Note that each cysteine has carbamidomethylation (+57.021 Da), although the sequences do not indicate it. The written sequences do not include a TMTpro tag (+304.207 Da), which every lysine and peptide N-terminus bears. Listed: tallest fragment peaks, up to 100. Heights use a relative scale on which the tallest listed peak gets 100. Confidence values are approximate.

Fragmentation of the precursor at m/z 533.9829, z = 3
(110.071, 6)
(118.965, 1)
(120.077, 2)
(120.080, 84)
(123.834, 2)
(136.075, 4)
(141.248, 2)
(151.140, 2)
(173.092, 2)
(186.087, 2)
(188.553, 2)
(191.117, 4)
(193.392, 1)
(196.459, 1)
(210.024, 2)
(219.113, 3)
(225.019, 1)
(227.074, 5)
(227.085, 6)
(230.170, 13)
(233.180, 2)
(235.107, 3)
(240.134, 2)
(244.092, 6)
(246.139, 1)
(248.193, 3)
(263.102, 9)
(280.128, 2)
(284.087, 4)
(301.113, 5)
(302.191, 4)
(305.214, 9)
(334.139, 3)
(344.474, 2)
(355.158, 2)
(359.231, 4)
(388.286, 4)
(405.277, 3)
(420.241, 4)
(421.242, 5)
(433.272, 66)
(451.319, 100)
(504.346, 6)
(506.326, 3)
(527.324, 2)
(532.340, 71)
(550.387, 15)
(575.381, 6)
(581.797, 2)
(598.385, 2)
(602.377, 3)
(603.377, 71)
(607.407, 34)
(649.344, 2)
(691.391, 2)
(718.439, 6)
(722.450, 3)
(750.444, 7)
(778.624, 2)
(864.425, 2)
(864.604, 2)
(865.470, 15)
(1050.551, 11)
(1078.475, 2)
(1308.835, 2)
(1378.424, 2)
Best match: QVAFDQGVK 99%
Mods: only the fixed ones; Chemical formula: C60[13C]14H120N14[15N]4O20; Matched intensity: 82%; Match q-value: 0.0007; Observed mass: 1598.927 Da; Order taken from the database: none
Fragment assignments: 451.319 -> y(1) | 120.080 -> imm(F) | 532.340 -> b(2) | 603.377 -> b(3) | 433.272 -> b(1) | 607.407 -> y(3) | 865.470 -> b(5) | 550.387 -> y(2) | 1050.551 -> b(7) | 305.214 -> tag ion | 263.102 -> int. FD | 750.444 -> b(4) | 718.439 -> y(4)-NH3 | 504.346 -> a(2) | 575.381 -> a(3) | 244.092 -> int. DQ | 301.113 -> int. DQG | 191.117 -> int. AF-CO | 405.277 -> a(1) | 334.139 -> int. AFD | 722.450 -> a(4) | 235.107 -> int. FD-CO | 219.113 -> int. AF | 186.087 -> int. QG

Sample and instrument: The protease used was trypsin. These spectra were measured on Orbitrap Exploris 480. Fragment peaks have been charge-reduced to 1+ wherever their charge could be determined.